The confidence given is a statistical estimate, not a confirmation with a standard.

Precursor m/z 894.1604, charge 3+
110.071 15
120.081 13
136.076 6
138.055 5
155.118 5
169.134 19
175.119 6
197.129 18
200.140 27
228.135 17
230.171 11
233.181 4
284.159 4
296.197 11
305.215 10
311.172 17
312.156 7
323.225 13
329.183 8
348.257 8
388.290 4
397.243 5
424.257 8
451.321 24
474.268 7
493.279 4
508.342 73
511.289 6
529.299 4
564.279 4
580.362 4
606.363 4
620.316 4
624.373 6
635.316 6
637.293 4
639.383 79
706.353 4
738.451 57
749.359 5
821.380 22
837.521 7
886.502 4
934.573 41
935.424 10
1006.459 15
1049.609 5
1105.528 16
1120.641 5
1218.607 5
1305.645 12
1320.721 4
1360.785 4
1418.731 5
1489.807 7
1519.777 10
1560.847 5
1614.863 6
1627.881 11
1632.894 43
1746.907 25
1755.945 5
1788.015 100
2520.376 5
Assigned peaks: {"451.321": "y1 +K(tmtpro)", "508.342": "y2 +G", "639.383": "y3 +M", "738.451": "y4 +V", "837.521": "y5 +V", "934.573": "y6 +P", "1049.609": "y7 +D", "1120.641": "y8 +A", "1320.721": "y10 +EA", "228.135": "b2 +NI", "329.183": "b3 +T", "529.299": "b5 +LS", "1489.807": "b14", "1560.847": "b15 +A", "1746.907": "b17 +AD", "311.172": "b3-H2O", "312.156": "b3-NH3", "424.257": "b4-H2O", "511.289": "b5-H2O", "624.373": "b6-H2O", "1614.863": "b16-NH3", "200.140": "a2", "169.134": "PV-CO internal", "197.129": "PV internal", "296.197": "PVV internal", "564.279": "PSHLE internal", "635.316": "PSHLEA internal", "110.071": "imm. H", "305.215": "intact tag"}
Ranked matches:
1. NITLSLVANPSHLEAADPVVMGK(tmtpro) (confidence 0.99)
Modified residues: a TMTpro tag on K23; Formula: C112[13C]7H199N29[15N]2O36S; Error: +0.1 ppm; Bonds covered: 13 of 22; Source protein: 2-oxoglutarate dehydrogenase complex component E1 (Ogdh, Q5XI78); Species: Rattus norvegicus; Neutral mass: 2679.459 Da; Order not fixed by the main ion series: N1-I2, L4-S5, L6-L13

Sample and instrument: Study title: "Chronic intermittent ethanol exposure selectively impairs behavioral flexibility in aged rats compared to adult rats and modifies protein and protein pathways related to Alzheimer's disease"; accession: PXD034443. The sample was taken from Rattus norvegicus. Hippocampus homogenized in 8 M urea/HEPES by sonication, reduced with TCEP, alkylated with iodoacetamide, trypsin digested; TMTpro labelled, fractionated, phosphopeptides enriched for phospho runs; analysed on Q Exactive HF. The enzyme used for digestion was trypsin. The peptides were measured on Q Exactive HF.